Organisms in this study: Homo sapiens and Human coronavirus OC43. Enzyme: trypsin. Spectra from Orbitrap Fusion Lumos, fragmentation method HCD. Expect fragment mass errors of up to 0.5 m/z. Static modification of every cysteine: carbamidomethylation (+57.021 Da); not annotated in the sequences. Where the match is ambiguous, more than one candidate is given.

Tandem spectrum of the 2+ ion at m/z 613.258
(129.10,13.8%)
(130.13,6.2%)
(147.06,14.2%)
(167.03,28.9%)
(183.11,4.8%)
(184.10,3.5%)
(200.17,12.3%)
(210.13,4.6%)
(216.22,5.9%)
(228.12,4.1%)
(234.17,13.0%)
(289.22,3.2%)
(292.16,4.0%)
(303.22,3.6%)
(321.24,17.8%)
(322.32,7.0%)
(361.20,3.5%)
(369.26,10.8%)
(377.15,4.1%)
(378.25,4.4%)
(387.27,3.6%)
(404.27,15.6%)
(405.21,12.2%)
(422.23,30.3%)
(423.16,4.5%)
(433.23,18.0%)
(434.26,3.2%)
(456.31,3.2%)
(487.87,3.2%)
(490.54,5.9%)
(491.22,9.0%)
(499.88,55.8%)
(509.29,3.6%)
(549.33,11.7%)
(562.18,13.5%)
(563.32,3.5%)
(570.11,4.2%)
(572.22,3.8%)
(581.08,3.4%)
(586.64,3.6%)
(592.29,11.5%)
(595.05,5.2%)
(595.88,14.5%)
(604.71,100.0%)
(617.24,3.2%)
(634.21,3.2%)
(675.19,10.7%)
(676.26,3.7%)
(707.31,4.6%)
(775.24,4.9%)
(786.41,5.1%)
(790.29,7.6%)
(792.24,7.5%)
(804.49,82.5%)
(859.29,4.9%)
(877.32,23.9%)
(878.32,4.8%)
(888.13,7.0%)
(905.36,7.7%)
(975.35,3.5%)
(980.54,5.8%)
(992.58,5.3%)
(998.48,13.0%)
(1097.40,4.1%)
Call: GSGM[Oxidation]SDLEGSGGR - 99%
Modified residues: oxidation on M4
Elemental formula: C45H76N16O22S
Intensity explained: 14%
Backbone bonds with an ion: 6 of 12
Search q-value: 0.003
From protein: Proline-rich protein 5 (PRR5, P85299)
Position in protein: 372-384
Protein's organism: Homo sapiens
Order not fixed by the main ion series: G1-M4, G9-S10, G11-R13
Fragment matches:
m/z 289.22: y3
m/z 433.23: y5
m/z 434.26: y5 isotope
m/z 562.18: y6
m/z 563.32: y6 isotope
m/z 675.19: y7
m/z 676.26: y7 isotope
m/z 775.24: b8-18
m/z 790.29: y8
m/z 859.29: y9-18
m/z 877.32: y9
m/z 878.32: y9 isotope